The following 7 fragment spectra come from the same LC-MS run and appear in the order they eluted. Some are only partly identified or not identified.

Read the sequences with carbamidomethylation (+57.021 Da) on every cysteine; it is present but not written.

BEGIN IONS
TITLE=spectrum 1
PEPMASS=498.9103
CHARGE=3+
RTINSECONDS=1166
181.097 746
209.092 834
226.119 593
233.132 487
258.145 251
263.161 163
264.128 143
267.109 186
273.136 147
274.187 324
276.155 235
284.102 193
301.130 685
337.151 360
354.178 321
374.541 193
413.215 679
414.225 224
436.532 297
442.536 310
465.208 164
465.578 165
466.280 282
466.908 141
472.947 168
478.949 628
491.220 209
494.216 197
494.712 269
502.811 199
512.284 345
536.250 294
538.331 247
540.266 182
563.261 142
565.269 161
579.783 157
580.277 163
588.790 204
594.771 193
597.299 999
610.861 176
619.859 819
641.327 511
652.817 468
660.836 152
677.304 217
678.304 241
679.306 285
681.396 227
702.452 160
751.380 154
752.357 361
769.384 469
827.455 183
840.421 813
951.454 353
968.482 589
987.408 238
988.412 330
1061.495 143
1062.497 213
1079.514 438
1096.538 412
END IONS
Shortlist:
* (+27.99)-TATPQQAQEVHEK (0.45)
* TAT(+27.99)PQQAQEVHEK (0.20)
* T(+27.99)ATPQQAQEVHEK (0.20)
Protein's organism: Homo sapiens
What each peak is (top candidate):
276.155 y2+
413.215 y3+
512.284 y4+
641.327 y5+
769.384 y6+
840.421 y7+
968.482 y8+
1096.538 y9+
597.299 y10++
258.145 y2-H2O+
751.380 y6-H2O+
752.357 y6-NH3+
951.454 y8-NH3+
1079.514 y9-NH3+
588.790 y10-NH3++
354.178 int(PQQ)

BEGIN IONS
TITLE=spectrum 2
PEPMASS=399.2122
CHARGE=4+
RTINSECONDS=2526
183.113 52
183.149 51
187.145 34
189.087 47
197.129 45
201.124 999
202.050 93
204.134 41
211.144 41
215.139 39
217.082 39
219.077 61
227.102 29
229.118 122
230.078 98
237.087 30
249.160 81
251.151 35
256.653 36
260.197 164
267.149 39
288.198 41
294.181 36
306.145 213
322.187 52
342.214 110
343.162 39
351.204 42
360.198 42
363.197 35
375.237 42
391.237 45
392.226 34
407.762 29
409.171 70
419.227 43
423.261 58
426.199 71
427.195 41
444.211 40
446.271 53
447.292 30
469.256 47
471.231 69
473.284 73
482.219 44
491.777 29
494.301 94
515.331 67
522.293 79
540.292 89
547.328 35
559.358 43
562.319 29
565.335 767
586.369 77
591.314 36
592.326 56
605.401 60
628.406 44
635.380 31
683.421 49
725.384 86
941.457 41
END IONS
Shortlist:
* ALHFAISEYN(+0.98)KATK (0.90)
Monoisotopic mass: 1592.8199 Da; Bonds covered: 7 of 13; Protein's organism: Homo sapiens; Order not fixed by the main ion series: A1-H3, S7-E8, K11-K14
What each peak is:
447.292 y4+
562.319 y5+
725.384 y6+
363.197 y6++
941.457 y8+
471.231 y8++
322.187 b3+
469.256 b4+
540.292 b5+

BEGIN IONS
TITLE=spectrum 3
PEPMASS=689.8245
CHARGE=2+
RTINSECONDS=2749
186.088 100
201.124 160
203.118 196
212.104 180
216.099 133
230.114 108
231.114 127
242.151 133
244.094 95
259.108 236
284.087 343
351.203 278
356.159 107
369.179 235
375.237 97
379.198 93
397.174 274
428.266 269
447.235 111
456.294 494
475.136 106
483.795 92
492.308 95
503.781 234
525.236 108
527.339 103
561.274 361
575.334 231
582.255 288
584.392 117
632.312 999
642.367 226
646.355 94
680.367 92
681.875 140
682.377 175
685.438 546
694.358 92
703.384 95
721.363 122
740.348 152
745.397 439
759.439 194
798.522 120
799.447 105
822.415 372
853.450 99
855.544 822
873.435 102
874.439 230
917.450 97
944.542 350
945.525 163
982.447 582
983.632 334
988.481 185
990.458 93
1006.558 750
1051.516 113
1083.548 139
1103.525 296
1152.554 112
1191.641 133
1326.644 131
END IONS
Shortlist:
* EPGLCTW(+31.99)QSLR (0.40)
What each peak is:
375.237 y3+
721.363 y5+
822.415 y6+
982.447 y7+
1152.554 y9+
379.198 b4-H2O+

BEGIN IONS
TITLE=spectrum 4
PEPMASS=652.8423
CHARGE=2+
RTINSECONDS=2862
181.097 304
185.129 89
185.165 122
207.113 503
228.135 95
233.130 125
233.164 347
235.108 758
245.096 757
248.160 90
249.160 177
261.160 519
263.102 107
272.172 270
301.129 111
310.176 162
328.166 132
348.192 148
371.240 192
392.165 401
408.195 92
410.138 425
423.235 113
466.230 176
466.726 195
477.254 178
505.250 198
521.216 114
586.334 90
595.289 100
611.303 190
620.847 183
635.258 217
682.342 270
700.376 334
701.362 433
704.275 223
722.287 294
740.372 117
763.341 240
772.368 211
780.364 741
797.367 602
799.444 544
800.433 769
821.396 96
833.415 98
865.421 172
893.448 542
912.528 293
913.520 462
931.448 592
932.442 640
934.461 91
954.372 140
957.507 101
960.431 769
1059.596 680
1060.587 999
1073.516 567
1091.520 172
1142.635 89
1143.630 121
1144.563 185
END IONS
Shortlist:
* PM(+15.99)FIVNTNVPR picked at isotope +1 (0.70)
* PM(+15.99)FIVN(+0.98)TNVPR (0.15)
Protein's organism: Homo sapiens
What each peak is (top candidate):
272.172 y2+
371.240 y3+
586.334 y5+
700.376 y6+
799.444 y7+
912.528 y8+
1059.596 y9+
245.096 b2+
392.165 b3+
505.250 b4+
1142.635 y10-CH4SO+
181.097 b2-CH4SO+
328.166 b3-CH4SO+
477.254 a4+
1143.630 y10-CH4SO+ iso1

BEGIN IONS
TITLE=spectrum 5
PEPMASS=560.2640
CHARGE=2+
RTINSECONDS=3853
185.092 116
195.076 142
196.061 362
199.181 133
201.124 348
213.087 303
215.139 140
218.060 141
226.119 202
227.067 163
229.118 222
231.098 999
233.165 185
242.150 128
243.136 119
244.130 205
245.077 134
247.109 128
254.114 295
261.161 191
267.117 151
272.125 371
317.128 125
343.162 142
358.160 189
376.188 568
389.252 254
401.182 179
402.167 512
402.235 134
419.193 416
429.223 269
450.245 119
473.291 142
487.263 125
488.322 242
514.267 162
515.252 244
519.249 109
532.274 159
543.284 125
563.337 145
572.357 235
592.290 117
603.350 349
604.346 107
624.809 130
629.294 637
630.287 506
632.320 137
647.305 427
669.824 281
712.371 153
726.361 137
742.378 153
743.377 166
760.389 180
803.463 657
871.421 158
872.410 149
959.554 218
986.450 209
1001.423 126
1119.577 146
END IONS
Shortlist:
* QE(+14.02)FLDIEDP (0.90)
Monoisotopic mass: 1118.5132 Da; Bonds covered: 6 of 8; Protein's organism: Homo sapiens; Order not fixed by the main ion series: Q1-E2, D8-P9
What each peak is:
231.098 y2+
272.125 b2+
419.193 b3+
532.274 b4+
647.305 b5+
760.389 b6+
213.087 y2-H2O+
254.114 b2-H2O+
401.182 b3-H2O+
402.167 b3-NH3+
514.267 b4-H2O+
515.252 b4-NH3+
629.294 b5-H2O+
742.378 b6-H2O+
871.421 b7-H2O+
872.410 b7-NH3+
986.450 b8-H2O+
244.130 a2+
201.124 int(LD-CO)
215.139 int(IE-CO)
227.067 int(ED-H2O)
229.118 int(LD)
233.165 int(FL-CO)
243.136 int(IE)
245.077 int(ED)
261.161 int(FL)
358.160 int(DIE)
376.188 int(FLD)
519.249 int(E(+14.02)FLD)

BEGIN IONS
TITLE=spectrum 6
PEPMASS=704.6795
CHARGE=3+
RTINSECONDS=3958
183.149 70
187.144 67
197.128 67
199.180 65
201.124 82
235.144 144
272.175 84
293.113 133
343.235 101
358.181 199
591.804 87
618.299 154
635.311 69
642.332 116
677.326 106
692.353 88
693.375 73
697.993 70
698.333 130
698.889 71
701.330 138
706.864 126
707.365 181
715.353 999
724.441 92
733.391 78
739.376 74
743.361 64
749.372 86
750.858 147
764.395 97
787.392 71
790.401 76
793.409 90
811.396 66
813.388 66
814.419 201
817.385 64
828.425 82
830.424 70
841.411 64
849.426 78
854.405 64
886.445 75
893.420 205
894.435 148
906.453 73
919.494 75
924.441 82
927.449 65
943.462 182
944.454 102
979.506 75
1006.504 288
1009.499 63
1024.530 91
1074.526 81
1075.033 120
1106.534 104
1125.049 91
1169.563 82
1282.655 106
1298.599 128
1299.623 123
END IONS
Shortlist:
* KQLCSFEIYEVPWE(+14.02)NR (0.35)
What each peak is:
618.299 y4+
715.353 y5+
358.181 y5++
814.419 y6+
943.462 y7+
1106.534 y8+
893.420 b7+
1006.504 b8+
1169.563 b9+
1298.599 b10+
698.333 y5-NH3+

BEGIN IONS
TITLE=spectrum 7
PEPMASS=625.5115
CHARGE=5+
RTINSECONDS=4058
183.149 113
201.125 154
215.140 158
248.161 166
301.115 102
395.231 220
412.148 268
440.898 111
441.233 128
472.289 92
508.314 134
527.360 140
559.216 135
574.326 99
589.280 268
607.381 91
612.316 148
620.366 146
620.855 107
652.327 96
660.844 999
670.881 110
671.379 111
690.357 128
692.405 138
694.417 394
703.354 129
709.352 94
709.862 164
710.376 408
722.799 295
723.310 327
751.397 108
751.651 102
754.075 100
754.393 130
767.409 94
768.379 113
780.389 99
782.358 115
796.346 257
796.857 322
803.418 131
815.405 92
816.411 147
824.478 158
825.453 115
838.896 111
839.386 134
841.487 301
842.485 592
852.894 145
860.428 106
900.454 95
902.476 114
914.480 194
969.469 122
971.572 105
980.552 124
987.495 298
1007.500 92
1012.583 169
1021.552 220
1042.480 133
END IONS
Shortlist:
* AEGDGKM(+15.99)HITLCDFIVPW(+15.99)DTLSTTQKK (0.35)
What each peak is:
1021.552 y9+
612.316 y10++
660.844 y11++
440.898 y11+++
710.376 y12++
652.327 y16+++
796.346 b14++
852.894 b15++
969.469 y16-NH3++
412.148 b5-H2O+
441.233 y11+++ iso1

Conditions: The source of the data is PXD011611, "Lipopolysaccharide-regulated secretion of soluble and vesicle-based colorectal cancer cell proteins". Sample organism: Homo sapiens. The sample: health: colorectal cancer. Proteins were digested with trypsin. Spectra were acquired by HCD fragmentation; the instrument was Q Exactive.